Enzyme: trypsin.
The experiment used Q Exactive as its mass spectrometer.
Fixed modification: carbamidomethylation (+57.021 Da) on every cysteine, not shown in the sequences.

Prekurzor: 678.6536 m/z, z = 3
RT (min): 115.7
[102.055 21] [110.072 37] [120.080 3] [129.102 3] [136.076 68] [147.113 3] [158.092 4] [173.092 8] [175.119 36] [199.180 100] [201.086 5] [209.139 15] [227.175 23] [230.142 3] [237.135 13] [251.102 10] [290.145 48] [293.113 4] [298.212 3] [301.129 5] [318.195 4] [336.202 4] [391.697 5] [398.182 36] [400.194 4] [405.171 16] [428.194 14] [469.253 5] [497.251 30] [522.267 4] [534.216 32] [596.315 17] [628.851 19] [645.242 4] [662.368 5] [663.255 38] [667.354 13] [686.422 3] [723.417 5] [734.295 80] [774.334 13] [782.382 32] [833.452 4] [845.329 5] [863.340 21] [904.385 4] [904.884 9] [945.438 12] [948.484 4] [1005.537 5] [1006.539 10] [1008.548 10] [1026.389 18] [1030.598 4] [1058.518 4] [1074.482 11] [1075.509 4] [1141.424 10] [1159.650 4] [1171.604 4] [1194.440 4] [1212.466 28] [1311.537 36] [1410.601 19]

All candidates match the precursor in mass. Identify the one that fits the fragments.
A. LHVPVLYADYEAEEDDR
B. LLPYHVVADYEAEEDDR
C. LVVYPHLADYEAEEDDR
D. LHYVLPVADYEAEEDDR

B. For the b and y ions, the match counts are 12 for A, 18 for B, 12 for C and 14 for D.

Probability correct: 99%
Fragment annotation: E immonium (102.055), H immonium (110.072), Y immonium (136.076), y1-NH3 (158.092), int EA-CO (173.092), y1 (175.119), a2 (199.180), int EA (201.086), int HV-CO (209.139), b2 (227.175), int HV (237.135), y2 (290.145), int YE (293.113), int YH (301.129), int HVV (336.202), int PYH (398.182), y3 (405.171), int PYHV (497.251), y4 (534.216), int PYHVV (596.315), y5-H2O (645.242), y5 (663.255), int PYHVVA (667.354), b6 (723.417), y6 (734.295), y13++ (774.334), y7-H2O (845.329), y7 (863.340), y15++ (904.385), y15++ iso1 (904.884), b9 (1008.548), y8 (1026.389), y9 (1141.424), b10 (1171.604), y10-H2O (1194.440), y10 (1212.466), y11 (1311.537), y12 (1410.601)